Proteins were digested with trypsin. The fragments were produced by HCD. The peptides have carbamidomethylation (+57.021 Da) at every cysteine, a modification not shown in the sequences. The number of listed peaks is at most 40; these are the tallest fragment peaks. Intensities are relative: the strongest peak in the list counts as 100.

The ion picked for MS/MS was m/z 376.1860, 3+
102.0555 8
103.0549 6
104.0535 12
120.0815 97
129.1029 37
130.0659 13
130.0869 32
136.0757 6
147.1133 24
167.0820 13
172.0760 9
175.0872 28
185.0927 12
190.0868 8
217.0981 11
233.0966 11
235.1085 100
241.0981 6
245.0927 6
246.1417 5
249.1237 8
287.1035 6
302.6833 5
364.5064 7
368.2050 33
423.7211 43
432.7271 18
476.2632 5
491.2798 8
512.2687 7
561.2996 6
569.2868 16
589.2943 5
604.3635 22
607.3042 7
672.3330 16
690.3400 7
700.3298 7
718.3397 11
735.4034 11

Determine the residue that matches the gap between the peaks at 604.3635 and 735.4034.
The observed gap, 131.0399, agrees with the residue mass of methionine (M), 131.0405.

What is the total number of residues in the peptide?
The peptide has 9 residues.

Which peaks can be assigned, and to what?
Imm-E = 102.0555, Imm-M = 104.0535, Imm-F = 120.0815, y1-H2O+ = 129.1029, y1-NH3+ = 130.0869, y1+ = 147.1133, a2+ = 235.1085, b2-H2O+ = 245.0927, y4++ = 246.1417, y5++ = 302.6833, y6++ = 368.2050, y7-H2O++ = 423.7211, y7++ = 432.7271, y4+ = 491.2798, y5+ = 604.3635, y6+ = 735.4034

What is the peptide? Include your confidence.
DFEMIRGMK
Confidence: secure

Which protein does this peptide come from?
Mitochondrial intermediate peptidase (MIPEP, Q99797), residues 335 to 343.

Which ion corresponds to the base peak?
The m/z 235.1085 peak is a2+, meaning the first 2 residues (DF), charge 1+, minus CO.

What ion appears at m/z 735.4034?
The peak at m/z 735.4034 comes from y6+, that is, the last 6 residues (MIRGMK), charge 1+.